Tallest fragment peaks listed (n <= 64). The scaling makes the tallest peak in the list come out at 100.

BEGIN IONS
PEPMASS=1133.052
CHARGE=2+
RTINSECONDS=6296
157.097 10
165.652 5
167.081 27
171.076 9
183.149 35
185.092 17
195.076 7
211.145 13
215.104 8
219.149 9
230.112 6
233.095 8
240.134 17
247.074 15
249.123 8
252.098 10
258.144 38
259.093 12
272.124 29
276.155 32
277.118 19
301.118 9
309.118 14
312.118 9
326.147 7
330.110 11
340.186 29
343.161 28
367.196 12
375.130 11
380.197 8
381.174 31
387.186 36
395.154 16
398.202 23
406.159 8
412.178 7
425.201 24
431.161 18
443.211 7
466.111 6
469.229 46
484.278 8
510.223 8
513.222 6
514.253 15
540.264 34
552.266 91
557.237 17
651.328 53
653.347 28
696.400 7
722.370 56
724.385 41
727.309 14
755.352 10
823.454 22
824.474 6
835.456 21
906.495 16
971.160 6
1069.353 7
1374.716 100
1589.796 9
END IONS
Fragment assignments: 1374.716 -> y12; 552.266 -> y4; 722.370 -> y6; 651.328 -> y5; 469.229 -> internal PIEE; 258.144 -> y2-H2O; 387.186 -> y3-H2O; 540.264 -> internal PIEEA; 276.155 -> y2; 340.186 -> internal PIE; 272.124 -> internal GVD; 343.161 -> b4; 653.347 -> internal PIEEAL; 835.456 -> y7; 557.237 -> b6-H2O; 906.495 -> y8; 1589.796 -> y14; 406.159 -> internal FEE; 443.211 -> internal IEEA
Proposed sequence: AGVDMTTSQPIEEALAVFEEK (confidence 90%)
Molecular formula: C98H157N23O36S
Calculated monoisotopic mass: 2264.0882 Da
Intensity explained: 53%

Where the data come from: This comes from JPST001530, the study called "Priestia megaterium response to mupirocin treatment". Species of origin: Priestia megaterium NBRC 15308 = ATCC 14581. Recorded for this sample: strain: NBRC 15308 (ATCC 14581). enzyme=trypsin. The experiment used Q Exactive as its mass spectrometer.